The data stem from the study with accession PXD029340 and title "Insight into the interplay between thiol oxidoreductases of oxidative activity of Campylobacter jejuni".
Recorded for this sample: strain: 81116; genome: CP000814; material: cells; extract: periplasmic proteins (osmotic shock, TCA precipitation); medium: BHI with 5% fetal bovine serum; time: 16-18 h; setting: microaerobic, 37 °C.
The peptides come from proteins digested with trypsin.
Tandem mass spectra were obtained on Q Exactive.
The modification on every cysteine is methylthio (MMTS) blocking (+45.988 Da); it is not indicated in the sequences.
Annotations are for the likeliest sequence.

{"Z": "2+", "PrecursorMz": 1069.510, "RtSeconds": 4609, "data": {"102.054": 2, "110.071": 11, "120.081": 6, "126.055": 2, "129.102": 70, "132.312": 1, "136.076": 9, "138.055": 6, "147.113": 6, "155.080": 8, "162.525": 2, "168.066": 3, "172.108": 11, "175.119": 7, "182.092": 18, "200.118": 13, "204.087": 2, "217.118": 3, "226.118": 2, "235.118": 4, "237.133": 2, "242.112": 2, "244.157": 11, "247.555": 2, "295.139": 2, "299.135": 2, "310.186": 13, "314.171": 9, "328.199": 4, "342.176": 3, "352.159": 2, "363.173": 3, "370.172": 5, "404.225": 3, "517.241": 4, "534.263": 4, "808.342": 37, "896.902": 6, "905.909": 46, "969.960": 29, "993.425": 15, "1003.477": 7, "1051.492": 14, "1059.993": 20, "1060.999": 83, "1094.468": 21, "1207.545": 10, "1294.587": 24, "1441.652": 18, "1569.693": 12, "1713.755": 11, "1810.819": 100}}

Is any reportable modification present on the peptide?
No, none to report.

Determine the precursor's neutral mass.
Subtract 1.00728 from the m/z and multiply the result by 2: 2137.005 Da.

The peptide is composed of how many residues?
A total of 22 residues.

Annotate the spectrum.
{"y1 +R": 175.12, "y4 +GTA": 404.23, "y8": 808.34, "y10 +GQ": 993.43, "y11 +T": 1094.47, "y12 +L": 1207.55, "y13 +S": 1294.59, "y14 +F": 1441.65, "y16 +GA": 1569.69, "y18 +GS": 1713.76, "y19 +P": 1810.82, "y19^2": 905.91, "y20^2 +K": 969.96, "b3 +QAK": 328.20, "y19-H2O^2": 896.90, "b2-H2O": 182.09, "b3-H2O": 310.19, "a2": 172.11, "prec-NH3^2": 1061.00, "internal-PG": 155.08, "internal-QP": 226.12, "internal-PGS": 242.11, "internal-PGSG": 299.14, "internal-GQPS": 370.17, "internal-PGSGAF": 517.24, "imm(F)": 120.08}

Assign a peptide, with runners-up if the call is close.
QAKPGSGAFSLTGQPSACGTAR (confidence 99%)